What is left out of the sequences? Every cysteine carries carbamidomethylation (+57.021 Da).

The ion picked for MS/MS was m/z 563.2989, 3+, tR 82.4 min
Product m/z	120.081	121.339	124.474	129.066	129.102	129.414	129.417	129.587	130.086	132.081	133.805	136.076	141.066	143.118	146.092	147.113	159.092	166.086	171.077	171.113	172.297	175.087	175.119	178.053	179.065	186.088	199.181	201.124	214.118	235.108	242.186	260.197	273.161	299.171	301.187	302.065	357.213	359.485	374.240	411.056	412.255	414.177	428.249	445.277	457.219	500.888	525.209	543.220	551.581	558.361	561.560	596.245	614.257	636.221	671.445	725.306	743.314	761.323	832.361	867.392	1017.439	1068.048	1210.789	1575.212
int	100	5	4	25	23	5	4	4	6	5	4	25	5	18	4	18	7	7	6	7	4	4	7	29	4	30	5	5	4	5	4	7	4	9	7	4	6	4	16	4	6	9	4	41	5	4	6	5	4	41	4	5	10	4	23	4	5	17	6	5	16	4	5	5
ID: EFHEAFAGQILANLK
Estimated confidence: very high, 99%
Modifications: none | Molecular formula: C78H118N20O22 | Calculated mass: 1686.8730 Da | Precursor error: +1.1 ppm | Explained intensity: 64% | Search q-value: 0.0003 | Neutral mass: 1686.875 Da | Termini: one end was not made by the enzyme | Order taken from the database: E1-H3, G8-Q9
Peak annotations: 120.081: imm(F), 129.066: internal AG, 129.102: y1-H2O, 130.086: y1-NH3, 147.113: y1, 186.088: internal GQ, 242.186: y2-H2O, 260.197: y2, 299.171: internal GQI, 357.213: y3-NH3, 374.240: y3, 412.255: internal GQIL, 414.177: b3, 428.249: y4-NH3, 445.277: y4, 525.209: b4-H2O, 543.220: b4, 558.361: y5, 596.245: b5-H2O, 614.257: b5, 671.445: y6, 743.314: b6-H2O, 761.323: b6, 832.361: b7, 1017.439: b9

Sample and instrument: The peptides come from proteins digested with trypsin. The mass spectrometer was Q Exactive.